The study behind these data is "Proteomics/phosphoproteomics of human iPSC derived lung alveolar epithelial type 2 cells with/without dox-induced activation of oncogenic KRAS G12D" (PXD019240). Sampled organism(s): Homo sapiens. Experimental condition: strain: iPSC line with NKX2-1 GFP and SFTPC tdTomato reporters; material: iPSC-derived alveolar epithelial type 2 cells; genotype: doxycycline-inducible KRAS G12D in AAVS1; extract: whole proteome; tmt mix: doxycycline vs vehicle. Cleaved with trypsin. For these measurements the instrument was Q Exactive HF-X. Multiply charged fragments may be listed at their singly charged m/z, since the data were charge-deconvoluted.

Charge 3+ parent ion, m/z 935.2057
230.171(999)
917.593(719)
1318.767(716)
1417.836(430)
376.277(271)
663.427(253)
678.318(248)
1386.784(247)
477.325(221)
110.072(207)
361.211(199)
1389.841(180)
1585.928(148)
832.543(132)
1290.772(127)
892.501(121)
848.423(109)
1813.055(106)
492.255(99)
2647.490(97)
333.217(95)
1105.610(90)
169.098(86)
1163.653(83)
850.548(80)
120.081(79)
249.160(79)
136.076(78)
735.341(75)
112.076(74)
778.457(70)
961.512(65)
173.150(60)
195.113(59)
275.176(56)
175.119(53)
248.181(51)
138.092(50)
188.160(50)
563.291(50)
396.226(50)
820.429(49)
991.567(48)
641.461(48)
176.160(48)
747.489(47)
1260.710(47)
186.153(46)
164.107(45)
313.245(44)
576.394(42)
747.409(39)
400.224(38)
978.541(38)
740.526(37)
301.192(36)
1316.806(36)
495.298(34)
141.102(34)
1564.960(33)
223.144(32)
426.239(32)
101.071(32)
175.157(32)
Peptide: [TMT6plex]-MMAN[Deamidated]GILK[TMT6plex]VPAINVNDSVTK[TMT6plex]
Confidence: very strong
Chemical formula: C115[13C]12H218N27[15N]3O35S2
Precursor mass error: -0.1 ppm
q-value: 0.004
From protein: Adenosylhomocysteinase (AHCY, P23526)
Location: 167-186
Neutral mass: 2802.595 Da
Order not shown by the fragments: P10-A11
Ions assigned:
230.171(999) "tag ion"
917.593(719) "?"
1318.767(716) "b8"
1417.836(430) "b9"
376.277(271) "y1"
663.427(253) "y4"
678.318(248) "b4"
1386.784(247) "y11"
477.325(221) "y2"
110.072(207) "?"
361.211(199) "b1"
1389.841(180) "a9"
1585.928(148) "b11"
832.543(132) "?"
1290.772(127) "a8"
892.501(121) "y6"
848.423(109) "b6"
1813.055(106) "b13"
492.255(99) "b2"
2647.490(97) "?"
333.217(95) "a1"
1105.610(90) "y8"
169.098(86) "internal PA"
1163.653(83) "?"
850.548(80) "?"
120.081(79) "?"
249.160(79) "?"
136.076(78) "?"
735.341(75) "b5"
112.076(74) "?"
778.457(70) "y5"
961.512(65) "b7"
173.150(60) "?"
195.113(59) "?"
275.176(56) "?"
175.119(53) "?"
248.181(51) "?"
138.092(50) "?"
188.160(50) "?"
563.291(50) "b3"
396.226(50) "internal PAIN"
820.429(49) "a6"
991.567(48) "y7"
641.461(48) "internal GILK[TMT6plex]"
176.160(48) "?"
747.489(47) "?"
1260.710(47) "?"
186.153(46) "?"
164.107(45) "?"
313.245(44) "?"
576.394(42) "y3"
747.409(39) "?"
400.224(38) "?"
978.541(38) "?"
740.526(37) "?"
301.192(36) "?"
1316.806(36) "?"
495.298(34) "internal PAINV"
141.102(34) "internal PA-CO"
1564.960(33) "?"
223.144(32) "?"
426.239(32) "?"
101.071(32) "?"
175.157(32) "?"